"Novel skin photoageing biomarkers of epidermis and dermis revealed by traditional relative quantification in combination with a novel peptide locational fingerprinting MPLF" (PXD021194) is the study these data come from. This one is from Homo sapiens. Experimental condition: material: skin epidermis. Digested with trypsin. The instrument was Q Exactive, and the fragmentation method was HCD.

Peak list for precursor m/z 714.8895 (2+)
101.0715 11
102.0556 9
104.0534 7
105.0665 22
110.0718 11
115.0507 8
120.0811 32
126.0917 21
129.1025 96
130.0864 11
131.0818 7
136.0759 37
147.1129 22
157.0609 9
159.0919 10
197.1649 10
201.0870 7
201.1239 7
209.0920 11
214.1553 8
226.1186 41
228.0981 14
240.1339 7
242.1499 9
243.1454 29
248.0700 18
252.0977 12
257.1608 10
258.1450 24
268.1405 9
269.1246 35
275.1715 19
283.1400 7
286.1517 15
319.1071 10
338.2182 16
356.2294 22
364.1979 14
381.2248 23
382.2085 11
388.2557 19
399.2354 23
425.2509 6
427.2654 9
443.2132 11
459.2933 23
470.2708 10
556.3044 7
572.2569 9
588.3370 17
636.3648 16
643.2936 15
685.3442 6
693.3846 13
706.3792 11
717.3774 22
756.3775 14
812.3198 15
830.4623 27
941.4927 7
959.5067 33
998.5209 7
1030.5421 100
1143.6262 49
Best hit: (+43.01)-NKLAELEEALQK
Match confidence: 0.80
Next best: NK(+43.01)LAELEEALQK - 0.10
Source protein: Keratin, type II cytoskeletal 5 (KRT5, P13647); Precursor neutral mass: 1427.764 Da
Peak assignments for the leading candidate: 101.0715 immonium Q, 102.0556 immonium E, 129.1025 y1-H2O+, 130.0864 y1-NH3+, 147.1129 y1+, 201.0870 internal-AE, 214.1553 internal-LQ-CO, 242.1499 internal-LQ, 257.1608 y2-H2O+, 258.1450 y2-NH3+, 268.1405 b2-H2O+, 269.1246 b2-NH3+, 275.1715 y2+, 286.1517 b2+, 381.2248 b3-H2O+, 382.2085 b3-NH3+, 388.2557 y3+, 399.2354 b3+, 443.2132 internal-AELE, 459.2933 y4+, 470.2708 b4+, 588.3370 y5+, 636.3648 y11++, 706.3792 p-NH3++, 717.3774 y6+, 830.4623 y7+, 941.4927 y8-H2O+, 959.5067 y8+, 1030.5421 y9+, 1143.6262 y10+